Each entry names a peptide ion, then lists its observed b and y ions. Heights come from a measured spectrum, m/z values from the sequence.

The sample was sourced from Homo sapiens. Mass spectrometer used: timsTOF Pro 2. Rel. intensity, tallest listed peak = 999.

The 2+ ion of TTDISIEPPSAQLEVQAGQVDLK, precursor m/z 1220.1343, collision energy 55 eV
[1679.90, 999] (y16)|[431.21, 622] (b4)|[760.37, 446] (b7)|[857.43, 430] (b8)|[659.37, 323] (y6)

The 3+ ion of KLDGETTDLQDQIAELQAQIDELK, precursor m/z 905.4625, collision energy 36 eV
[672.82, 999] (b12²⁺)|[816.45, 807] (y7)|[749.91, 763] (y13²⁺)|[504.27, 671] (y4)|[543.28, 671] (b5)|[949.97, 663] (b17²⁺)|[729.36, 616] (b13²⁺)|[529.30, 597] (y9²⁺)|[871.45, 586] (y15²⁺)|[608.79, 549] (b11²⁺)|
[1163.57, 531] (b21²⁺)|[1036.03, 501] (y18²⁺)|[260.20, 479] (y2)|[1293.64, 472] (y23²⁺)|[472.76, 446] (y8²⁺)|[745.37, 442] (b7)|[885.94, 439] (b16²⁺)|[487.25, 435] (b9²⁺)|[985.49, 431] (b18²⁺)|[357.21, 424] (b3)|
[629.34, 406] (y11²⁺)|[1057.59, 402] (y9)|[829.40, 394] (b15²⁺)|[389.24, 365] (y3)|[685.88, 332] (y12²⁺)|[551.27, 310] (b10²⁺)|[242.19, 306] (b2)|[1049.52, 291] (b19²⁺)|[973.48, 284] (b9)|[985.51, 284] (y17²⁺)|
[1101.54, 284] (b10)|[1370.75, 280] (y12)|[617.35, 254] (y5)|[1528.75, 210] (b14)|[944.50, 195] (y8)|[745.41, 192] (y6)|[860.40, 181] (b8)|[644.33, 170] (b6)|[1457.71, 166] (b13)|[1344.63, 140] (b12)|
[1216.57, 133] (b11)|[764.88, 103] (b14²⁺)|[1186.63, 92] (y10)|[1257.67, 41] (y11)

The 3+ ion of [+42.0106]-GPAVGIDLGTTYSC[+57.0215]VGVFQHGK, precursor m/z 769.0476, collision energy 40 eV
[772.41, 999] (y7)|[516.26, 782] (y9²⁺)|[341.19, 749] (y3)|[871.48, 558] (y8)|[770.86, 528] (y14²⁺)|[616.32, 474] (y5)|[652.33, 467] (b7)|[691.83, 373] (y12²⁺)|[469.25, 322] (y4)|[1281.60, 315] (y11)|
[1118.54, 308] (y10)|[822.44, 304] (b9)|[742.35, 300] (y13²⁺)|[1031.51, 293] (y9)|[559.77, 290] (y10²⁺)|[765.41, 271] (b8)|[1382.65, 264] (y12)|[1019.51, 257] (y19²⁺)|[715.39, 199] (y6)

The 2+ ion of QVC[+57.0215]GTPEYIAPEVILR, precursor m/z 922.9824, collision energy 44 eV
[726.45, 999] (y6)|[1202.68, 917] (y10)|[546.23, 899] (b5)|[500.36, 893] (y4)|[445.19, 664] (b4)|[1048.48, 546] (b9)|[1299.73, 517] (y11)|[935.39, 476] (b8)|[1119.51, 364] (b10)|[1073.64, 311] (y9)|
[629.40, 300] (y5)|[910.57, 300] (y8)|[797.49, 294] (y7)|[401.29, 59] (y3)

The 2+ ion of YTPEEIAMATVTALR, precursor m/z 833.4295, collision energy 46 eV
[933.52, 999] (y9)|[862.48, 651] (y8)|[731.44, 636] (y7)|[1175.65, 363] (y11)|[660.40, 345] (y6)|[1046.60, 319] (y10)|[1401.74, 285] (y13)|[460.29, 272] (y4)|[288.20, 260] (y2)|[804.38, 234] (b7)|
[620.26, 205] (b5)|[359.24, 192] (y3)|[559.36, 96] (y5)|[733.34, 88] (b6)|[1304.69, 62] (y12)

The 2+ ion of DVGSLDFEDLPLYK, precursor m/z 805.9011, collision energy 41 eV
[633.40, 999] (y5)|[520.31, 996] (y4)|[748.42, 570] (y6)|[587.27, 498] (b6)|[310.18, 387] (y2)|[877.47, 387] (y7)|[472.24, 381] (b5)|[1139.56, 381] (y9)|[1252.65, 378] (y10)|[272.12, 363] (b3)|
[863.38, 327] (b8)|[359.16, 294] (b4)|[1024.54, 276] (y8)|[1396.70, 261] (y12)|[734.34, 258] (b7)|[978.41, 243] (b9)|[423.26, 174] (y3)|[1339.68, 123] (y11)|[1464.69, 78] (b13)

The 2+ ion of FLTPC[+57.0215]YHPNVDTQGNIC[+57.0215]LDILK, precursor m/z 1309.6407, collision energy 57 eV
[874.51, 999] (y7)|[601.39, 964] (y5)|[919.41, 919] (b7)|[1389.70, 896] (y12)|[1016.47, 815] (b8)|[782.35, 781] (b6)|[1573.71, 678] (b13)

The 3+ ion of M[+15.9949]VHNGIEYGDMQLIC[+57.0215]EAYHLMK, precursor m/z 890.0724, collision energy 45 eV
[1132.47, 999] (b10)|[762.40, 789] (y6)|[668.32, 767] (b6)|[509.23, 701] (b9²⁺)|[399.18, 684] (b7²⁺)|[526.24, 601] (y8²⁺)|[498.21, 558] (b4)|[566.74, 552] (b10²⁺)|[582.78, 536] (y9²⁺)|[391.24, 497] (y3)|
[528.30, 497] (y4)|[1051.47, 497] (y8)|[1164.55, 486] (y9)|[960.42, 436] (b8)|[891.44, 430] (y7)|[752.83, 414] (b13²⁺)|[555.23, 409] (b5)|[384.17, 370] (b3)|[1017.45, 298] (b9)|[691.36, 232] (y5)|
[797.36, 226] (b7)|[1277.64, 50] (y10)